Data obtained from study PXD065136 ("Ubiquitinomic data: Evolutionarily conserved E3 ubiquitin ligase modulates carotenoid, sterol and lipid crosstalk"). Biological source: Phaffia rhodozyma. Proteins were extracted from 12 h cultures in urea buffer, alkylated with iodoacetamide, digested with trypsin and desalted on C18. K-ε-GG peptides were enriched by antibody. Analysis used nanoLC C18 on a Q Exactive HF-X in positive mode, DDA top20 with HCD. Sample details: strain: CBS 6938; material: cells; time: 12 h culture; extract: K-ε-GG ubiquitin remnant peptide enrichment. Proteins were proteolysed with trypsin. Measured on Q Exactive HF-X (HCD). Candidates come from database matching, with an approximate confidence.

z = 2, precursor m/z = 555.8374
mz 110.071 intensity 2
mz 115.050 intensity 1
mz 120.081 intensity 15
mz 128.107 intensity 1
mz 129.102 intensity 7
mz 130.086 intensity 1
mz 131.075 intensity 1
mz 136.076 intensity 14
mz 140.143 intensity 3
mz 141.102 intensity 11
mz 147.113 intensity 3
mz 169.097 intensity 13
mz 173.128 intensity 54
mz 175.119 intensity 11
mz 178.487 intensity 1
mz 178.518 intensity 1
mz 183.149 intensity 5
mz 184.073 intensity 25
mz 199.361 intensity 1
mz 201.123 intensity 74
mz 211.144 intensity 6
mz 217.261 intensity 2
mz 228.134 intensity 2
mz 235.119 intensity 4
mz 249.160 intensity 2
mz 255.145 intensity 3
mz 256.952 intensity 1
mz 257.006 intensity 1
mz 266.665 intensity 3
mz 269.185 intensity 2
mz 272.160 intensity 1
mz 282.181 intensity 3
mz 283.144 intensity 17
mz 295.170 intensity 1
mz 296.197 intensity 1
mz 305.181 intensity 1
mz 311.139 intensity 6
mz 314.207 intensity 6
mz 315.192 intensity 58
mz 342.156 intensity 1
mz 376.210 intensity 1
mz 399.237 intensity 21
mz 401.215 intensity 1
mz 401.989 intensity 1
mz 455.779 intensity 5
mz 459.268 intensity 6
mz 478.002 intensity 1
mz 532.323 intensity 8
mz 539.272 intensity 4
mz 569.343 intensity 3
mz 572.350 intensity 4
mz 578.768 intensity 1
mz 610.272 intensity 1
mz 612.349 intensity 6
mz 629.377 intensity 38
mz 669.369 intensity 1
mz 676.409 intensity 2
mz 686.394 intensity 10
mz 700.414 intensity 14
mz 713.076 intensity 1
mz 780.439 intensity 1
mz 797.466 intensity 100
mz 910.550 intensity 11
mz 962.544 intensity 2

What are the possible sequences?
TVLPAPPFLR - high, 99%

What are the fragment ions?
y1 175.12
y4 532.32
y5 629.38
y5^2+ 315.19
y6 700.41
y7 797.47
y7^2+ 399.24
y8 910.55
y8^2+ 455.78
b2 201.12
b3 314.21
b7 676.41
y5-NH3 612.35
y7-NH3 780.44
b3-H2O 296.20
a2 173.13
internal PA-CO 141.10
internal PA 169.10
internal LP-CO 183.15
internal LP 211.14
internal LPA 282.18
immonium F 120.08

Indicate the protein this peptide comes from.
Uncharacterized conserved nuclear protein (A0A0F7SE95), residues 102 to 111.

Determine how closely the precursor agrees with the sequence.
Taking 555.8371 as the calculated m/z, the error equals +0.5 ppm.